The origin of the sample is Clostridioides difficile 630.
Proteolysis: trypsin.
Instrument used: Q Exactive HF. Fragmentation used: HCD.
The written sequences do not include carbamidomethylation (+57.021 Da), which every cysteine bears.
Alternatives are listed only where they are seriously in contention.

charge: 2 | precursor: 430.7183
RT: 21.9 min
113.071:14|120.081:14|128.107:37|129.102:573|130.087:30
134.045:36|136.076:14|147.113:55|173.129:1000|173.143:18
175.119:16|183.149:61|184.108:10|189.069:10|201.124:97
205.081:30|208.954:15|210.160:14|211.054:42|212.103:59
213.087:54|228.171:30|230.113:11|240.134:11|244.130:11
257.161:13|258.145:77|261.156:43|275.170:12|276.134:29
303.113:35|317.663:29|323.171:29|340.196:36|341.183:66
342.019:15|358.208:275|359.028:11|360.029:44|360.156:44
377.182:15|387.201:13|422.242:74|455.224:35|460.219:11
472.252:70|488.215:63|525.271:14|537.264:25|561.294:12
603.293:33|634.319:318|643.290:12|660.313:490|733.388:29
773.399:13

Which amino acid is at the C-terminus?
The residue is lysine (K).

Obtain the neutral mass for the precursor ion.
With 1.00728 as the proton mass, (m/z − 1.00728) × 2 = 859.422 Da.

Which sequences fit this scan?
SLGMNPNK (prob. 0.99)

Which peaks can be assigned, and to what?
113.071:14 unknown|120.081:14 unknown|128.107:37 unknown|129.102:573 y1-H2O|130.087:30 y1-NH3
134.045:36 unknown|136.076:14 unknown|147.113:55 y1|173.129:1000 a2|173.143:18 unknown
175.119:16 unknown|183.149:61 unknown|184.108:10 int(NP-CO)|189.069:10 int(GM)|201.124:97 b2
205.081:30 unknown|208.954:15 unknown|210.160:14 unknown|211.054:42 unknown|212.103:59 int(NP)
213.087:54 unknown|228.171:30 unknown|230.113:11 unknown|240.134:11 b3-H2O|244.130:11 y2-NH3
257.161:13 unknown|258.145:77 b3|261.156:43 y2|275.170:12 unknown|276.134:29 unknown
303.113:35 int(GMN)|317.663:29 unknown|323.171:29 unknown|340.196:36 y3-H2O|341.183:66 y3-NH3
342.019:15 unknown|358.208:275 y3|359.028:11 unknown|360.029:44 unknown|360.156:44 unknown
377.182:15 unknown|387.201:13 y7++|422.242:74 unknown|455.224:35 y4-NH3|460.219:11 unknown
472.252:70 y4|488.215:63 unknown|525.271:14 unknown|537.264:25 unknown|561.294:12 unknown
603.293:33 y5|634.319:318 unknown|643.290:12 y6-NH3|660.313:490 y6|733.388:29 unknown
773.399:13 y7

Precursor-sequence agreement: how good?
Using the theoretical m/z of 430.7184, one obtains an error of -0.2 ppm.

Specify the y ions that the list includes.
y1, y2, y3, y4, y5, y6 and y7.

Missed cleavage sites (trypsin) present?
It has none.

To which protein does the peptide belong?
Phenylalanyl-tRNA synthetase beta chain (CD630_17640, Q186X2), residues 70 to 77.